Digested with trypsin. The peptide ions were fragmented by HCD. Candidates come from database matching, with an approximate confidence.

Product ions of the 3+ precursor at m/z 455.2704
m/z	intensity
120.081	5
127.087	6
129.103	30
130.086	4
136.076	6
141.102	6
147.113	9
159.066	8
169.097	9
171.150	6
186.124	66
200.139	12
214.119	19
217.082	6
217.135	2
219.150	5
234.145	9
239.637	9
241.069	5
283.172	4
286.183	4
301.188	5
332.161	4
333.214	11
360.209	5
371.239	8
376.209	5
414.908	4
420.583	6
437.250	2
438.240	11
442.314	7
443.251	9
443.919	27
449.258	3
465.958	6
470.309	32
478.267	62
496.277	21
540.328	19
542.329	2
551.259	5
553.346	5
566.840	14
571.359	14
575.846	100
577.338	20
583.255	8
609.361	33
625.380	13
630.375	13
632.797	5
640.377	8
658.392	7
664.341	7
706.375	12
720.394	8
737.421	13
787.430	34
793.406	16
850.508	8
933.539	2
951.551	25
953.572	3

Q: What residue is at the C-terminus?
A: Lysine (K).

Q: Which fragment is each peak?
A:
147.113 y1 +K
333.214 y3 +SV
496.277 y4 +Y
609.361 y5 +L
737.421 y6 +Q
850.508 y7 +I
951.551 y8 +T
540.328 y9^2 +K
575.846 y10^2 +A
625.380 y11^2 +V
214.119 b2 +NV
129.103 y1-H2O
130.086 y1-NH3
478.267 y4-H2O
239.637 y4-H2O^2
720.394 y6-NH3
360.209 y6-H2O^2
933.539 y8-H2O
566.840 y10-H2O^2
186.124 a2
200.139 int AK
301.188 int AKT
136.076 immonium Y

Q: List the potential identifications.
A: NVAKTIQLYSVK
Est. probability: 99%

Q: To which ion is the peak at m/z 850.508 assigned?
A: m/z 850.508 is identified as y7, representing the last 7 residues (IQLYSVK), charge 1+.